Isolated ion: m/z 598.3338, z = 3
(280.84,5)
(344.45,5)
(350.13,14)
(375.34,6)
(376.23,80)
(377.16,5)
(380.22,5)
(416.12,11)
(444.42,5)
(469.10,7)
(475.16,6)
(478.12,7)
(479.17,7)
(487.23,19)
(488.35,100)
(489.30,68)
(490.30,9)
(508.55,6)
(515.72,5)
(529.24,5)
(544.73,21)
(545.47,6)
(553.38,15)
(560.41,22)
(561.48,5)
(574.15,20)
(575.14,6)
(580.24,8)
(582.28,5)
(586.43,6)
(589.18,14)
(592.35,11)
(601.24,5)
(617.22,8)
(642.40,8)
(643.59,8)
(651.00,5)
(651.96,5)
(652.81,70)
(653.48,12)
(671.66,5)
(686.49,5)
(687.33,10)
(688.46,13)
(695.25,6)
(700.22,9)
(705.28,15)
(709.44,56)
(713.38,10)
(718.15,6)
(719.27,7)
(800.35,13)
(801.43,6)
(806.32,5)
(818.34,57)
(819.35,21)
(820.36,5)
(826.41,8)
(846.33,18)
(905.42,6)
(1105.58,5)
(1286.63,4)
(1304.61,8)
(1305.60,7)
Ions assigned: 376.23: y1 +K[+229.1629], 560.41: y3 +AI, 280.84: y3^2+, 688.46: y4 +Q, 380.22: y5^2+ +A, 488.35: y7^2+ +SE, 601.24: y9^2+ +LI, 651.00: y10^2+ +V, 686.49: y11^2+ +A, 705.28: b6, 818.34: b7 +I, 905.42: b8 +S, 1105.58: b10 +EA, 553.38: b10^2+, 617.22: b11^2+ +Q, 1304.61: b12 +A, 652.81: b12^2+, 709.44: b13^2+ +I, 475.16: b4-H2O, 574.15: b5-H2O, 687.33: b6-H2O, 800.35: b7-H2O, 1286.63: b12-H2O, 642.40: y10-NH3^2+ or y10-H2O^2+, 377.16: y1 iso1, 561.48: y3 iso1, 575.14: b5-H2O iso1, 801.43: b7-H2O iso1, 819.35: b7 iso1, 1305.60: b12 iso1
Candidate: EEYAVLISEAQAIK[+229.1629] (prob. 99%)
Modified residues: a TMT 6/10/11-plex tag on K14; Formula: C78[13C]4H134N17[15N]O26; Theoretical neutral mass: 1791.9821 Da; Error: -1.4 ppm; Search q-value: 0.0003; From protein: Cytoplasmic dynein 1 heavy chain 1 (DYNC1H1, Q14204); Precursor neutral mass: 1791.980 Da; Order not fixed by the main ion series: E1-Y3

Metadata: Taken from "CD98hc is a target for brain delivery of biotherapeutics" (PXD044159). In terms of species, the sample is from Homo sapiens. The digestion used trypsin. Mass spectrometer: Orbitrap Fusion. Fragmentation method: CID. Fragment masses are of low resolution, good to about 0.5 m/z.